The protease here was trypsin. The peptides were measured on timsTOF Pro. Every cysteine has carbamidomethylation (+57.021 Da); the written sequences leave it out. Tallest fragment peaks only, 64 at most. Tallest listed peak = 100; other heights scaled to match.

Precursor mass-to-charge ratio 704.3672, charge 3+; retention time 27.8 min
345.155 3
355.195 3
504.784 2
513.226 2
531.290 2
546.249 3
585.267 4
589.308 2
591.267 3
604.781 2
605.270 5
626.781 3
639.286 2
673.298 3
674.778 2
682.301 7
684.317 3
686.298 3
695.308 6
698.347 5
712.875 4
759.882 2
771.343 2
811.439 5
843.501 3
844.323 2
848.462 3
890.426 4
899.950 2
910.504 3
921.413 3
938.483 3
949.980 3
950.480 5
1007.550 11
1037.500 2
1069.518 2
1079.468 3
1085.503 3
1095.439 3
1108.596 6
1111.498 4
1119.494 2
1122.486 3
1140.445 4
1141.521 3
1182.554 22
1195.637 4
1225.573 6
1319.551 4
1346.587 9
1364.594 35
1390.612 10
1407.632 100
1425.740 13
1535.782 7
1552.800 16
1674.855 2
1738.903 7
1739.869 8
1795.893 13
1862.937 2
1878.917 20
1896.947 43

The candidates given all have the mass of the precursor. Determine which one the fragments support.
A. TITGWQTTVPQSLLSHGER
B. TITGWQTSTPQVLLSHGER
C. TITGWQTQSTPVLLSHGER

(C)

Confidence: firm, 99%
Peak annotations:
585.27 → y5
698.35 → y6
811.44 → y7
910.50 → y8
1007.55 → y9
1108.60 → y10
1195.64 → y11
712.88 → y13++
1552.80 → y14
1738.90 → y15
1795.89 → y16
1896.95 → y17
589.31 → y11-H2O++
1535.78 → y14-NH3
1878.92 → y17-H2O
355.20 → b4-H2O
345.16 → internal TGW